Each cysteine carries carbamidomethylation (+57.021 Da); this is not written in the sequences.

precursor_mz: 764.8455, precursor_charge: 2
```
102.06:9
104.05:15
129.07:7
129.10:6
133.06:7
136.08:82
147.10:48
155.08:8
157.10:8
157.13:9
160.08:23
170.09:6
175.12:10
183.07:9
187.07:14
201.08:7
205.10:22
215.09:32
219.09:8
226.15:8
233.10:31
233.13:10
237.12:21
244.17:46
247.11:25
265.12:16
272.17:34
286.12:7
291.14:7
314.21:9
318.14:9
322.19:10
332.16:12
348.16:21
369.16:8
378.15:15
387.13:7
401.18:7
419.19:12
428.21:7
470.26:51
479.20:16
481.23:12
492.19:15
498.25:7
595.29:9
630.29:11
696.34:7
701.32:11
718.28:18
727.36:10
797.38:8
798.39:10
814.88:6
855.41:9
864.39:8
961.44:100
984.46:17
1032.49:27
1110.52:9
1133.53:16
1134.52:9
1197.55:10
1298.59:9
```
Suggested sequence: MTYTAPYACPEPK
Confidence: firm, 99%
Mods: only the fixed ones | Error: +1.7 ppm | Protein: Flagellar associated protein (CHLRE_12g536600v5, A0A2K3D574) | Protein's organism: Chlamydomonas reinhardtii | Order not fixed by the main ion series: M1-T2, Y7-A8, P10-E11, P12-K13
Peak annotations:
```
102.06:9 E immonium
104.05:15 M immonium
129.07:7 unknown
129.10:6 y1-18
133.06:7 unknown
136.08:82 Y immonium
147.10:48 unknown
155.08:8 unknown
157.10:8 unknown
157.13:9 unknown
160.08:23 unknown
170.09:6 unknown
175.12:10 unknown
183.07:9 unknown
187.07:14 unknown
201.08:7 unknown
205.10:22 a2
215.09:32 b2-18
219.09:8 unknown
226.15:8 y2-18
233.10:31 b2
233.13:10 unknown
237.12:21 internal TY-28
244.17:46 y2
247.11:25 internal TY-18
265.12:16 internal TY
272.17:34 unknown
286.12:7 unknown
291.14:7 unknown
314.21:9 unknown
318.14:9 unknown
322.19:10 unknown
332.16:12 internal APY
348.16:21 unknown
369.16:8 unknown
378.15:15 b3-18
387.13:7 internal CPE
401.18:7 unknown
419.19:12 unknown
428.21:7 unknown
470.26:51 y4
479.20:16 b4-18
481.23:12 y8^2
492.19:15 internal PYAC
498.25:7 unknown
595.29:9 unknown
630.29:11 y5
696.34:7 unknown
701.32:11 unknown
718.28:18 internal PYACPE
727.36:10 unknown
797.38:8 unknown
798.39:10 unknown
814.88:6 unknown
855.41:9 unknown
864.39:8 y7
961.44:100 y8
984.46:17 unknown
1032.49:27 y9
1110.52:9 unknown
1133.53:16 y10
1134.52:9 unknown
1197.55:10 unknown
1298.59:9 unknown
```

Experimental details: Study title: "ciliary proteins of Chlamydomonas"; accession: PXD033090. The sample originates from Chlamydomonas reinhardtii. Recorded for this sample: strain: 21gr (CC-1690, mt+); genotype: wild type; material: cilia. The proteins had been digested by trypsin. Instrument: Q Exactive HF (fragmentation by HCD).